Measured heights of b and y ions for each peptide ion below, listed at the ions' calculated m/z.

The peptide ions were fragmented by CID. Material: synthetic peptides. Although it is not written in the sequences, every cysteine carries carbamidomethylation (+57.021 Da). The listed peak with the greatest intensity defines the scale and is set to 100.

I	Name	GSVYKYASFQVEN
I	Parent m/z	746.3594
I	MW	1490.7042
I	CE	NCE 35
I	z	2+
Product m/z    Abundance      annotation
244.129        9.5            b3
361.172        4.8            y3
407.193        9.5            b4
489.230        42.8           y4
535.287        14.3           b5
566.277        14.3           b10^2+
615.811        33.3           b11^2+
624.798        19.0           y10^2+
636.299        19.0           y5
674.333        9.5            y11^2+
680.333        100.0          b12^2+
698.351        28.6           b6
717.849        14.3           y12^2+
723.331        85.7           y6
769.388        85.7           b7
856.420        19.0           b8
957.431        14.3           y8
1003.488       76.2           b9
1085.526       4.8            y9
1131.547       28.6           b10
1230.615       38.1           b11
1359.658       4.8            b12

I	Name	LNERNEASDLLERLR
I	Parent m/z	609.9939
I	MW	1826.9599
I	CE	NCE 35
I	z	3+
Product m/z    Abundance      annotation
175.119        2.0            y1
222.656        13.0           y3^2+
228.134        1.0            b2
287.177        2.0            y4^2+
288.203        5.0            y2
343.719        5.0            y5^2+
357.177        1.0            b3
378.685        2.0            b6^2+
400.261        100.0          y6^2+
414.204        2.0            b7^2+
444.304        2.0            y3
457.720        3.0            b8^2+
501.291        4.0            y8^2+
513.278        9.0            b4
515.233        5.0            b9^2+
536.809        21.0           y9^2+
571.775        4.0            b10^2+
573.347        6.0            y4
601.330        3.0            y10^2+
627.321        4.0            b5
628.318        2.0            b11^2+
658.352        15.0           y11^2+
686.431        5.0            y5
756.363        17.0           b6
770.889        29.0           b13^2+
799.515        4.0            y6
800.924        3.0            y13^2+
827.401        28.0           b7
914.433        3.0            b8
1029.460       52.0           b9
1142.544       4.0            b10
1384.670       5.0            b12

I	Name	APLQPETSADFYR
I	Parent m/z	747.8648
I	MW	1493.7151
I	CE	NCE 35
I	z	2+
Product m/z    Abundance      annotation
282.181        2.0            b3
410.240        18.0           b4
485.251        7.0            y3
543.249        6.0            y9^2+
600.278        2.0            y4
607.278        2.0            y10^2+
671.315        3.0            y5
712.346        9.0            y12^2+
758.347        4.0            y6
859.394        5.0            y7
988.437        2.0            y8
1010.479       5.0            b10
1085.490       100.0          y9
1213.548       5.0            y10
1326.632       4.0            y11

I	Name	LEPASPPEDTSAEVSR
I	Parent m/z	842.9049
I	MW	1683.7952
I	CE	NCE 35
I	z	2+
Product m/z    Abundance      annotation
498.256        5.0            b5
594.281        13.0           y11^2+
637.797        3.0            y12^2+
721.842        100.0          y14^2+
749.379        1.0            y7
1090.501       2.0            y10
1187.554       26.0           y11
1274.586       4.0            y12
1442.676       1.0            y14

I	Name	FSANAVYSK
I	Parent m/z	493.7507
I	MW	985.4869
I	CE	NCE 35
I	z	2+
Product m/z    Abundance      annotation
147.113        2.0            y1
234.145        12.0           y2
235.108        29.0           b2
306.145        1.0            b3
376.701        3.0            y7^2+
397.208        31.0           y3
420.188        7.0            b4
567.314        17.0           y5
590.293        7.0            b6
681.357        31.0           y6
752.394        100.0          y7
753.357        38.0           b7
839.426        28.0           y8
840.389        15.0           b8

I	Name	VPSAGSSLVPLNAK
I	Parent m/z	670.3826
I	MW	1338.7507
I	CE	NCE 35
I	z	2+
Product m/z    Abundance      annotation
218.150        1.0            y2
284.160        2.0            b3
332.193        3.0            y3
355.198        4.0            b4
412.219        2.0            b5
445.277        2.0            y4
499.251        3.0            b6
542.330        100.0          y5
572.322        2.0            y12^2+
586.283        2.0            b7
620.848        71.0           y13^2+
641.398        26.0           y6
699.367        16.0           b8
754.482        13.0           y7
798.436        32.0           b9
841.514        18.0           y8
928.546        14.0           y9
985.568        24.0           y10
1008.572       2.0            b11
1056.605       10.0           y11
1122.615       2.0            b12
1143.637       18.0           y12
1193.652       2.0            b13

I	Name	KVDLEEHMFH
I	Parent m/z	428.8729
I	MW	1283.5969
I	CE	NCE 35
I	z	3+
Product m/z    Abundance      annotation
156.077        12.0           y1
228.171        1.0            b2
286.126        16.0           y4^2+
303.145        6.0            y2
343.198        6.0            b3
350.647        29.0           y5^2+
357.687        2.0            b6^2+
415.169        4.0            y6^2+
434.186        8.0            y3
456.282        2.0            b4
471.711        29.0           y7^2+
491.737        5.0            b8^2+
529.224        62.0           y8^2+
565.271        8.0            b9^2+
571.245        10.0           y4
578.758        100.0          y9^2+
585.324        10.0           b5
700.287        5.0            y5
714.367        3.0            b6
829.330        3.0            y6
942.414        1.0            y7

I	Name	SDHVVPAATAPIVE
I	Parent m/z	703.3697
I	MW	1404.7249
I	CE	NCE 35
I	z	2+
Product m/z    Abundance      annotation
247.129        7.0            y2
340.125        1.0            b3
439.194        6.0            b4
457.266        48.0           y4
475.241        2.0            b10^2+
523.767        7.0            b11^2+
528.303        13.0           y5
538.262        40.0           b5
580.309        28.0           b12^2+
629.350        100.0          y6
635.315        2.0            b6
659.854        2.0            y13^2+
771.425        2.0            y8
777.389        10.0           b8
868.477        40.0           y9
878.437        12.0           b9
949.474        62.0           b10
967.546        2.0            y10
1159.611       17.0           b12
1258.679       9.0            b13

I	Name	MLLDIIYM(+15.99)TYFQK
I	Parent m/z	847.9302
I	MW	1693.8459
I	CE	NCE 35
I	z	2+
Product m/z    Abundance      annotation
245.132        2.0            b2
275.171        4.0            y2
358.216        9.0            b3
422.240        30.0           y3
473.243        26.0           b4
585.303        45.0           y4
586.327        46.0           b5
669.326        3.0            y10^2+
686.351        33.0           y5
699.411        34.0           b6
725.868        12.0           y11^2+
782.410        4.0            y12^2+
833.386        33.0           y6
862.474        6.0            b7
996.450        100.0          y7
1009.510       16.0           b8
1109.534       71.0           y8
1110.557       53.0           b9
1222.618       15.0           y9
1273.621       21.0           b10
1337.645       18.0           y10
1420.689       11.0           b11
1450.729       9.0            y11
1548.748       10.0           b12

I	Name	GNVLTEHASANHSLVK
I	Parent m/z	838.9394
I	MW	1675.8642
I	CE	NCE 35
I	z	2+
Product m/z    Abundance      annotation
246.181        1.0            y2
271.140        5.0            b3
359.265        4.0            y3
384.224        3.0            b4
446.297        11.0           y4
485.272        3.0            b5
532.286        5.0            y10^2+
583.356        9.0            y5
596.807        8.0            y11^2+
614.314        4.0            b6
616.294        9.0            b12^2+
647.331        17.0           y12^2+
659.810        29.0           b13^2+
697.399        11.0           y6
703.873        22.0           y13^2+
716.352        47.0           b14^2+
751.373        43.0           b7
753.407        11.0           y14^2+
765.887        100.0          b15^2+
768.436        14.0           y7
810.429        1.0            y15^2+
822.410        33.0           b8
855.468        41.0           y8
909.442        16.0           b9
926.505        49.0           y9
980.480        8.0            b10
1063.564       65.0           y10
1094.522       16.0           b11
1192.607       25.0           y11
1231.581       18.0           b12
1293.655       32.0           y12
1318.613       7.0            b13
1406.739       6.0            y13
1431.698       8.0            b14
1530.766       2.0            b15

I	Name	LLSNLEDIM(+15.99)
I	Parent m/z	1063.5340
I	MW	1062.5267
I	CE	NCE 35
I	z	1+
Product m/z    Abundance      annotation
428.250        3.0            b4
523.207        7.0            y4
541.334        9.0            b5
636.291        6.0            y5
670.377        14.0           b6
750.334        34.0           y6
785.404        57.0           b7
837.366        17.0           y7
898.488        100.0          b8